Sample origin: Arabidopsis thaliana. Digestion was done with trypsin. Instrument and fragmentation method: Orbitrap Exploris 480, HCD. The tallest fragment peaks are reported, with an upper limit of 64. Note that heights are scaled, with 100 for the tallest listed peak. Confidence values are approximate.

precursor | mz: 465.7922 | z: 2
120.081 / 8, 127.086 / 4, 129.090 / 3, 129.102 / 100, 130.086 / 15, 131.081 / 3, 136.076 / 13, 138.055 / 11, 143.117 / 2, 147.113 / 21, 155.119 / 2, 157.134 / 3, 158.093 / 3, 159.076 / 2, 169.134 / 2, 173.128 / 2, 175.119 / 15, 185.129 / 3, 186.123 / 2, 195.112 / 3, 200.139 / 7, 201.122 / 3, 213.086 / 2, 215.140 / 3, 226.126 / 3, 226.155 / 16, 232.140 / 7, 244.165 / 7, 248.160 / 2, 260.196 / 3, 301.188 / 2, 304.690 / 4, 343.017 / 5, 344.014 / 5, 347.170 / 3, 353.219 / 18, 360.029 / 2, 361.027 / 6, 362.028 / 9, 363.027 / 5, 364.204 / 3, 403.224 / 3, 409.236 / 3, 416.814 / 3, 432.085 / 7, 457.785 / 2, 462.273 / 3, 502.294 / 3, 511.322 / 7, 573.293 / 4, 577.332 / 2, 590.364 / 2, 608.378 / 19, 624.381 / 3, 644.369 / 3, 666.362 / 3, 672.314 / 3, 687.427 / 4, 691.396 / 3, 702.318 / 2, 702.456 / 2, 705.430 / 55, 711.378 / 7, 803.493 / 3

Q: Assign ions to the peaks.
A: 147.113 = y1 +K, 244.165 = y2 +P, 301.188 = y3 +G, 511.322 = y5 +PI, 608.378 = y6 +P, 304.690 = y6 2+, 705.430 = y7 +P, 353.219 = y7 2+, 226.155 = b2 +PK, 687.427 = b7, 129.102 = y1-H2O, 130.086 = y1-NH3, 462.273 = internal PPPIG

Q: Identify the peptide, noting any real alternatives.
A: PKPPPIGPK - 99%

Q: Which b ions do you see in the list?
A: b2 and b7.

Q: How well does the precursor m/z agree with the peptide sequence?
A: That is an error of 0.0 ppm, since the calculated m/z is 465.7922.

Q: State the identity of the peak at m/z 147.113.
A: m/z 147.113 is y1: the last residue (K), charge 1+.